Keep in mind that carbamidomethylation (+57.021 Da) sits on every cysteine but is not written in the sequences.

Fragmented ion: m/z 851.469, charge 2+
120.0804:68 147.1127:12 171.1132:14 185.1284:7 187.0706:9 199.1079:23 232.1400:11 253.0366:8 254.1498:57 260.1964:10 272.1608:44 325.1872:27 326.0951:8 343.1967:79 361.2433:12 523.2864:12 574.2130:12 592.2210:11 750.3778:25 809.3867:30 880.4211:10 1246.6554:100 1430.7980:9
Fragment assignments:
* 232.14 = y2 +GR
* 809.39 = y7
* 880.42 = y8 +A
* 1246.66 = y12
* 1430.80 = y14 +AI
* 272.16 = b3 +ASI
* 343.20 = b4 +A
* 254.15 = b3-H2O
* 325.19 = b4-H2O
* 185.13 = internal IA
Suggested sequence: ASIAIPGVIAPHEVDGR
Probability correct: 90%
Could also be: none in contention
Modified residues: none; Formula: C75H124N22O23; Calculated monoisotopic mass: 1700.9210 Da; Explained intensity: 63%; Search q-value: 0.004

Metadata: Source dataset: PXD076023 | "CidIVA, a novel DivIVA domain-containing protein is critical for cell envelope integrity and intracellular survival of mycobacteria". Recorded for this sample: organism: Mycobacterium smegmatis; material: cell lysate immunoprecipitate; treatment: anti-FLAG pull-down; time: 12 h growth. Digestion was done with trypsin. Acquired on orbitrap with HCD.